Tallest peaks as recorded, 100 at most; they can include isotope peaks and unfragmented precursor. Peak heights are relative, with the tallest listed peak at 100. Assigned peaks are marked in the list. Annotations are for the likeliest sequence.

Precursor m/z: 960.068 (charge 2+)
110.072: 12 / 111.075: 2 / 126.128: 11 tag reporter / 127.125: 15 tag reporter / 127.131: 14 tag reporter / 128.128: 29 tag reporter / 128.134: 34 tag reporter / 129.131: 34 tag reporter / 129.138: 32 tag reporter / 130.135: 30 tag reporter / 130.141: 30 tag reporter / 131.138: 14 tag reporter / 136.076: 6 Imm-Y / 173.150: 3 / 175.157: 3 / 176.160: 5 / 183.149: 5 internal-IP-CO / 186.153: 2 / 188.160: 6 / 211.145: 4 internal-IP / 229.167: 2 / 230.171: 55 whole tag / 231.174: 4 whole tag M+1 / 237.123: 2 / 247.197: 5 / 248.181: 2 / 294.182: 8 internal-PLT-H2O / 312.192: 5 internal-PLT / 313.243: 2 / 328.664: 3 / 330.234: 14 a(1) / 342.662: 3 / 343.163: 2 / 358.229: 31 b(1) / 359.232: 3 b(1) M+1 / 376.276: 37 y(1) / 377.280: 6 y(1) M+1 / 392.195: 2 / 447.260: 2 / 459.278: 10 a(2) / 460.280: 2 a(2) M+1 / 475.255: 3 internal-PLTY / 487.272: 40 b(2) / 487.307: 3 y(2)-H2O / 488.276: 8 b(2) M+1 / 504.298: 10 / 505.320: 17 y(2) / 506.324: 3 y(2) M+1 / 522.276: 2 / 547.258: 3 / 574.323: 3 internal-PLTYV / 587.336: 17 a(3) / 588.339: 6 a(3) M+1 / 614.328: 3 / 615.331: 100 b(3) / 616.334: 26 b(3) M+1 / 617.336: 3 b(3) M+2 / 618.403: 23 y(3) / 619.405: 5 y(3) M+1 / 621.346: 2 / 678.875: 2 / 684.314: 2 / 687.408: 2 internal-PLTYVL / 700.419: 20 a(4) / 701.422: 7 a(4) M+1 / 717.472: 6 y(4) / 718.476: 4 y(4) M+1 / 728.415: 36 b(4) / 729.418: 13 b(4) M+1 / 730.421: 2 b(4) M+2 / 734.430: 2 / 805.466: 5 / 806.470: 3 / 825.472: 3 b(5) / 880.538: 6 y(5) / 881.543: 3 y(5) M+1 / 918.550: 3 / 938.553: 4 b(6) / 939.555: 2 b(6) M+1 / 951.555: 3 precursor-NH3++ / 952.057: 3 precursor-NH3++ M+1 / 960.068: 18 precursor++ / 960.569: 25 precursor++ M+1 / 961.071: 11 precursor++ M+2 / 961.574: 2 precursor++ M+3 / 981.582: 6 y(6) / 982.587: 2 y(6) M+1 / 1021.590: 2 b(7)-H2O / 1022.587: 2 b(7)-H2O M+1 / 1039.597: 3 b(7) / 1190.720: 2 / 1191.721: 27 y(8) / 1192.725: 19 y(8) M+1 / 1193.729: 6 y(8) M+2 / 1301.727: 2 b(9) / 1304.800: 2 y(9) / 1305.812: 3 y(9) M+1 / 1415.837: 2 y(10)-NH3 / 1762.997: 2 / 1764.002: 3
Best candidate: [TMT6plex]-QEQIPLTYVLEK[TMT6plex]
Assignment confidence: very strong, 99%
PTMs: a TMT 6/10/11-plex tag on the N-terminus and a TMT 6/10/11-plex tag on K12; Molecular formula: C83[13C]8H149N17[15N]2O25; Monoisotopic mass: 1918.1181 Da; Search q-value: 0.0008; Source protein: Metalloendopeptidase OMA1, mitochondrial (Oma1, Q9D8H7); Species: Mus musculus; Precursor neutral mass: 1918.121 Da

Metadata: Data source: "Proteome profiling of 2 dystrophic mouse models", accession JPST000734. The origin of the sample is Mus musculus. The digest was prepared with trypsin. Mass spectrometer Q Exactive, fragmentation HCD.